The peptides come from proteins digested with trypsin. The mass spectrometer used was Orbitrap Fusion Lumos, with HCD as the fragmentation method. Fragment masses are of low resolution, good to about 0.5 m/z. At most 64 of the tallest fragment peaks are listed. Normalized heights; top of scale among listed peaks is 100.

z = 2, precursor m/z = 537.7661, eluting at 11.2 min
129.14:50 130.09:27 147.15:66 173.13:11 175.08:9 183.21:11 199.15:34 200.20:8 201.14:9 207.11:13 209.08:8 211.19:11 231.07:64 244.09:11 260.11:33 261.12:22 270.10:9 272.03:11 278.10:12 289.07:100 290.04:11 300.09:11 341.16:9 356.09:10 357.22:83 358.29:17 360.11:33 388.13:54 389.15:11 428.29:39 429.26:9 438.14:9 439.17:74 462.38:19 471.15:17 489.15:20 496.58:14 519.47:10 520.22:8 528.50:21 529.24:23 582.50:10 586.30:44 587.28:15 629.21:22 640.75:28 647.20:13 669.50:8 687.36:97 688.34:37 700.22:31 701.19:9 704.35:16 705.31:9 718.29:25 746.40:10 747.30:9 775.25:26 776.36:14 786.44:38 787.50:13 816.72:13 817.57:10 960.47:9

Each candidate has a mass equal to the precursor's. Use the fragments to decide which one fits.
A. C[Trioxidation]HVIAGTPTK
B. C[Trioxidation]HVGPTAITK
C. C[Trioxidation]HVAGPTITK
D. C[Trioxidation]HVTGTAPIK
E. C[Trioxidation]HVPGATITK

D, which is C[Trioxidation]HVTGTAPIK. b and y ions matched in the spectrum: 7 for A, 8 for B, 7 for C, 15 for D and 8 for E.

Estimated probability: 90%
Marked peaks: y1 at 147.15; y2 at 260.11; y3 at 357.22; y4 at 428.29; y6 at 586.30; y7 at 687.36; y8 at 786.44; y9^2 at 462.38; b2 at 289.07; b3 at 388.13; b4 at 489.15; b6 at 647.20; b7 at 718.29; y1-H2O at 129.14; b4-H2O at 471.15; b6-H2O at 629.21; b7-H2O at 700.22; a3 at 360.11; y3 13C at 358.29; b3 13C at 389.15; y4 13C at 429.26; y6 13C at 587.28; y7 13C at 688.34; b7-H2O 13C at 701.19; y8 13C at 787.50